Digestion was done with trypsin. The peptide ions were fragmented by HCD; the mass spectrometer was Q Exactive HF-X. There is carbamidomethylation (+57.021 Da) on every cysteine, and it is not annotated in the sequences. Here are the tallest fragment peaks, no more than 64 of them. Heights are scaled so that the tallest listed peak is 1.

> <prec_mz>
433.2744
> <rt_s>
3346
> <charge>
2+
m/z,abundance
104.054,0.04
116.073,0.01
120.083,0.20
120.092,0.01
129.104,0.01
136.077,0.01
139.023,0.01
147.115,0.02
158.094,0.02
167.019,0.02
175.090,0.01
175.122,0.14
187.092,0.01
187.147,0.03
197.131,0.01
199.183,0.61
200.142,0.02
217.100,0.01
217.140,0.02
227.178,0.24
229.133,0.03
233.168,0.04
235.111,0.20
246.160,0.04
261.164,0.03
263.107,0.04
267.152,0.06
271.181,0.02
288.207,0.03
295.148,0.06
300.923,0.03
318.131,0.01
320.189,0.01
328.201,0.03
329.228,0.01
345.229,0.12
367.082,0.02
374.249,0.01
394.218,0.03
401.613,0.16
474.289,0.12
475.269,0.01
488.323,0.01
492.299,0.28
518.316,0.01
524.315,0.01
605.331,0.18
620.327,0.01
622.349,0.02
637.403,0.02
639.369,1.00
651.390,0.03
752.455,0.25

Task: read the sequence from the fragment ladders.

Converting the precursor at m/z 433.2744 (2+) to neutral mass gives 864.534 Da.

y ladder from the C-terminus, baseline water + proton = 19.018:
y1 175.122: +156.104 = R
y2 246.160: +71.038 = A
y3 345.229: +99.069 = V
y4 492.299: +147.070 = F
y5 639.369: +147.070 = F
y6 752.455: +113.086 = L/I
How far from the last y ion to MH+? 113.09 = L/I

b series | from N-terminus | start H+ (1.007):
b2 227.178: +226.171 = a mass that would fit L/I + L/I
b3 374.249: +147.071 = F

The peptide assignment is ILFFVAR, for which the calculated mass is 864.522 Da. The ladders do not distinguish L from I.

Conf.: near certain, 99%
Peaks accounted for: 639.369 -> y5 | 199.183 -> a2 | 492.299 -> y4 | 752.455 -> y6 | 227.178 -> b2 | 120.083 -> immonium F | 175.122 -> y1 | 345.229 -> y3 | 474.289 -> y4-H2O | 295.148 -> int. FF | 267.152 -> int. FF-CO | 246.160 -> y2 | 233.168 -> int. LF-CO | 394.218 -> int. FFV | 261.164 -> int. LF | 229.133 -> y2-NH3 | 328.201 -> y3-NH3 | 622.349 -> y5-NH3 | 158.094 -> y1-NH3 | 320.189 -> y5++ | 374.249 -> b3 | 475.269 -> y4-NH3